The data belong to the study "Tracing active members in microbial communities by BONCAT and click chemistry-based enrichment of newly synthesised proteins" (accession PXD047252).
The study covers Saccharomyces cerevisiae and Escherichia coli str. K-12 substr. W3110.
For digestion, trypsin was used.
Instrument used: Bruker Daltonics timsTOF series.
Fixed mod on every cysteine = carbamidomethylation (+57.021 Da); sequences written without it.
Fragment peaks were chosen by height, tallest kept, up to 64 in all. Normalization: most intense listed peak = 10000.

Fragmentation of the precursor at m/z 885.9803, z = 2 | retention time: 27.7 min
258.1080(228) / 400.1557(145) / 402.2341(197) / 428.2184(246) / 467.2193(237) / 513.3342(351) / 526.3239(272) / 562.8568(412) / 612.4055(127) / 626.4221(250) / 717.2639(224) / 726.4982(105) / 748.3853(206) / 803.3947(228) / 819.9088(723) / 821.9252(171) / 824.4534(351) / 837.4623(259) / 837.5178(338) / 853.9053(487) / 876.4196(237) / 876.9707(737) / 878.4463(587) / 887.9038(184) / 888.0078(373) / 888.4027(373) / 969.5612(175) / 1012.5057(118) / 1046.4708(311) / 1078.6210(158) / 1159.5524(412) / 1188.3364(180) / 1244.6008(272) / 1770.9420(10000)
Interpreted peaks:
1046.4708 → y9
1159.5524 → y10
821.9252 → y15^2
513.3342 → b5
612.4055 → b6
969.5612 → b9
837.5178 → b8-NH3
876.9707 → prec-H2O^2
1770.9420 → prec
Best candidate: KSALLVLEDGTQFHGR
Est. probability: 80%
Measured neutral mass: 1769.946 Da